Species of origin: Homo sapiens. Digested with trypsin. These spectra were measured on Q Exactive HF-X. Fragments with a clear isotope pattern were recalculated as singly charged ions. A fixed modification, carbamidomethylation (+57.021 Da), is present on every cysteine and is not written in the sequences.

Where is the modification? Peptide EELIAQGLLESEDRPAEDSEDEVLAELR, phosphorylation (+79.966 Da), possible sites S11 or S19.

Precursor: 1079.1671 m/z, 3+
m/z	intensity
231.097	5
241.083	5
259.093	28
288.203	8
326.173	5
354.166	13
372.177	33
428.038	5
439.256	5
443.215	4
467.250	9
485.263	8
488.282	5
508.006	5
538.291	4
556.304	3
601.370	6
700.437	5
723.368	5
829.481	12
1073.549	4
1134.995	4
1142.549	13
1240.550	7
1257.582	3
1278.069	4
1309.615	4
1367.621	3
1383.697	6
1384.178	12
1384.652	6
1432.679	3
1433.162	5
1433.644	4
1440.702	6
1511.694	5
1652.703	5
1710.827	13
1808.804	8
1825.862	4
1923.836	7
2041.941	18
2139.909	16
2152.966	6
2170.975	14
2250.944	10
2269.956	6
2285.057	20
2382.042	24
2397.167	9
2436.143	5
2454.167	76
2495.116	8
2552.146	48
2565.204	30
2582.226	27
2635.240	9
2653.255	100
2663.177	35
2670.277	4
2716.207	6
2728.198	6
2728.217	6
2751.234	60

Looking at y10 at 1240.550, y15 at 1808.804 and y16 at 1923.836, the match is with S19, not with S11. Answer: S19 (EELIAQGLLESEDRPAEDS(+79.97)EDEVLAELR).

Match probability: 99%
Labelled peaks: 2653.255 y24-H3PO4 | 2454.167 y22-H3PO4 | 2751.234 y24 | 2552.146 y22 | 2663.177 y23-NH3 | 372.177 b3 | 259.093 b2 | 2582.226 y23-H3PO4 | 2382.042 y20 | 2041.941 y18-H3PO4 | 2139.909 y18 | 2170.975 y19-H3PO4 | 354.166 b3-H2O | 1710.827 y15-H3PO4 | 829.481 y7 | 2250.944 y19-H2O | 467.250 b4-H2O | 2397.167 y21-H3PO4 | 2495.116 y21 | 288.203 y2 | 1808.804 y15 | 485.263 b4 | 1240.550 y10 | 1923.836 y16 | 601.370 y5 | 723.368 b7-H2O | 241.083 b2-H2O | 1652.703 y14 | 488.282 y4 | 700.437 y6 | 231.097 a2 | 1073.549 y9 | 538.291 b5-H2O | 1825.862 y16-H3PO4 | 1134.995 y19++ | 1367.621 y24-NH3++ | 1257.582 y11-H3PO4 | 556.304 b5 | 1432.679 y25++